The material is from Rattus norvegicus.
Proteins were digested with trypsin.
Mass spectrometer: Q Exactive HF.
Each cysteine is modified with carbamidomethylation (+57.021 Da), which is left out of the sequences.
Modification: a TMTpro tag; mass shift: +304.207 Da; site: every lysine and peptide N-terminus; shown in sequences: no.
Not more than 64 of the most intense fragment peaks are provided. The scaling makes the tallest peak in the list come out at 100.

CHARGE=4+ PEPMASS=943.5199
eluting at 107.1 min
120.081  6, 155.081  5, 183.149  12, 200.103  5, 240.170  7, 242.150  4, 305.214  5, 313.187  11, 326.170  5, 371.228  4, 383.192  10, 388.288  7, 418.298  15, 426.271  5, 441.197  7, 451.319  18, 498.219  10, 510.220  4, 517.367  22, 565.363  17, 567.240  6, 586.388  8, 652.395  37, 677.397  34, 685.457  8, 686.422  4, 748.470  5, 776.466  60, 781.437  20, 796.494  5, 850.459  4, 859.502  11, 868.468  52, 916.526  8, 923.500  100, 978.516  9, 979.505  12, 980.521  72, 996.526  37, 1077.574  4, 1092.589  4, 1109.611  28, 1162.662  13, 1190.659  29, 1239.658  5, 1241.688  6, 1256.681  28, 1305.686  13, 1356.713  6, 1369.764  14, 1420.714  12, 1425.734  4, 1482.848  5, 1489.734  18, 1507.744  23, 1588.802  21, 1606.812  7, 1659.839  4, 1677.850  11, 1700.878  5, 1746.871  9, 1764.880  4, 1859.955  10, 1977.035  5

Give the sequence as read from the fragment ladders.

Given a precursor m/z of 943.5199 and a charge of 4+, the neutral mass equals 3770.050 Da.

From a start of water plus a proton (19.018), the y ions read from the C-terminal end:
y1 451.319: +432.301 = K(+304.21)
y2 565.363: +114.044 = N
y3 652.395: +87.032 = S
y4 781.437: +129.042 = E
y5 868.468: +87.031 = S
y6 996.526: +128.058 = Q
y7 1109.611: +113.085 = L/I
y8 1256.681: +147.070 = F
y9 1369.764: +113.083 = L/I
y10 1482.848: +113.084 = L/I
From the final y ion to the full peptide (MH+): 2288.21 = residues left unassigned

b ladder, read from the N-terminal end, beginning with a proton (1.007):
b1 418.298: +417.291 = L/I with the terminal +304.21
b2 517.367: +99.069 = V
b3 677.397: +160.030 = C(+57.02)
b4 776.466: +99.069 = V
b5 923.500: +147.034 = M(+15.99)
b6 980.521: +57.021 = G
b7 1077.574: +97.053 = P
b8 1190.659: +113.085 = L/I
b9 1305.686: +115.027 = D
b10 1420.714: +115.028 = D
b11 1507.744: +87.030 = S
b12 1606.812: +99.068 = V
b13 1677.850: +71.038 = A
b14 1764.880: +87.030 = S
b16 1977.035: +212.155 = a gap that may be L/I + V (this step gives no order)

b 1977.035 plus y 1482.848 differs from the neutral mass plus two protons by 312.18 = residues left unassigned

These steps get as far as LVCVM(ox)GPLDDSVAS(212.155 Da)(312.18 Da)LLFLQSESNK, leaving the gaps open. L is written for L/I.

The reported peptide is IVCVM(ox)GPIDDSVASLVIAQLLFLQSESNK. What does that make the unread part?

LV accounts for the 212.155 gap (calc. 212.152).
IAQ accounts for the 312.18 gap (calc. 312.180).
The peptide's calculated mass is 3770.050 Da.

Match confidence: 99%
Assigned peaks: 120.081 F immonium; 155.081 GP internal; 200.103 AQ internal; 242.150 QL internal; 305.214 intact tag; 313.187 IAQ internal; 326.170 PID internal; 371.228 VASL internal; 383.192 GPID internal; 418.298 b1; 426.271 IAQL internal; 441.197 PIDD internal; 451.319 y1; 517.367 b2; 565.363 y2; 652.395 y3; 677.397 b3; 748.470 a4; 776.466 b4; 781.437 y4; 850.459 y5-18; 859.502 b5-64; 868.468 y5; 916.526 b6-64; 923.500 b5; 978.516 y6-18; 979.505 y6-17; 980.521 b6; 996.526 y6; 1077.574 b7; 1092.589 y7-17; 1109.611 y7; 1162.662 a8; 1190.659 b8; 1239.658 y8-17; 1241.688 b9-64; 1256.681 y8; 1305.686 b9; 1356.713 b10-64; 1369.764 y9; 1420.714 b10; 1482.848 y10; 1489.734 b11-18; 1507.744 b11; 1588.802 b12-18; 1606.812 b12; 1659.839 b13-18; 1677.850 b13; 1700.878 b14-64; 1746.871 b14-18; 1764.880 b14; 1859.955 b15-18; 1977.035 b16